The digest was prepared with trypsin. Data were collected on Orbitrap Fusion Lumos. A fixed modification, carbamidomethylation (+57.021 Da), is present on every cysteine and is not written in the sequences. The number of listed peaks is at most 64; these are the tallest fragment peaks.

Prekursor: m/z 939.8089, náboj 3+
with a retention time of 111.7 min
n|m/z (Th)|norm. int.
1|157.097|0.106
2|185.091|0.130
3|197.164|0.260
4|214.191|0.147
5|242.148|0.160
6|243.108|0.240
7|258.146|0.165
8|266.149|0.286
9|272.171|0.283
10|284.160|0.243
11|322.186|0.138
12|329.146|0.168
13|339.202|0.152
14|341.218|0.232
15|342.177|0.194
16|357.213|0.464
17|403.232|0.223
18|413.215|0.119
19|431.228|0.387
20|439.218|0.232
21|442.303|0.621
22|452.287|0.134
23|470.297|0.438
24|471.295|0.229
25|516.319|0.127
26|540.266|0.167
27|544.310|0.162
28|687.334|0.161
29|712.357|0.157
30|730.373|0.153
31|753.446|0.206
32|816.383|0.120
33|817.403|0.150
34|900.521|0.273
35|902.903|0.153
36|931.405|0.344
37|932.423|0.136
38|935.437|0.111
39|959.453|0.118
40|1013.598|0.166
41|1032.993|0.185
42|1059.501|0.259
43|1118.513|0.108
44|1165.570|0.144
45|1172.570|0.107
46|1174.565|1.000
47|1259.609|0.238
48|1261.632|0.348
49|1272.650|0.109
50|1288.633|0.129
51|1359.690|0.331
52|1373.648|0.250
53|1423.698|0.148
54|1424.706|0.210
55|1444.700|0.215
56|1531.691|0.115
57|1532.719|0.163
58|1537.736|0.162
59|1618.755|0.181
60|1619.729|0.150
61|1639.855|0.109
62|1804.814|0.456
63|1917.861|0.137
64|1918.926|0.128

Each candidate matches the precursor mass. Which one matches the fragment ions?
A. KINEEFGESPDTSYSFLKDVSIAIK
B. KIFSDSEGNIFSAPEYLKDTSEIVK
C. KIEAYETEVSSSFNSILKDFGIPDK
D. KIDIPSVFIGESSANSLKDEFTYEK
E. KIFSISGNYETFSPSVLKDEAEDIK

Answer: D
Ion types: b and y; matched: 1 for A, 2 for B, 1 for C, 22 for D and 1 for E.

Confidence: confident
Assigned peaks: 439.218 -> y3; 540.266 -> y4; 687.334 -> y5; 816.383 -> y6; 931.405 -> y7; 1059.501 -> y8; 1172.570 -> y9; 1259.609 -> y10; 1373.648 -> y11; 1444.700 -> y12; 1618.755 -> y14; 1804.814 -> y16; 902.903 -> y16^2; 959.453 -> y17^2; 1032.993 -> y18^2; 1174.565 -> y21^2; 1288.633 -> y23^2; 357.213 -> b3; 470.297 -> b4; 753.446 -> b7; 900.521 -> b8; 1013.598 -> b9; 258.146 -> y2-18; 1165.570 -> y21-18^2; 339.202 -> b3-18; 452.287 -> b4-18; 214.191 -> a2; 442.303 -> a4; 157.097 -> PS-28 internal; 185.091 -> PS internal; 266.149 -> PSV-18 internal; 284.160 -> PSV internal; 431.228 -> PSVF internal; 544.310 -> PSVFI internal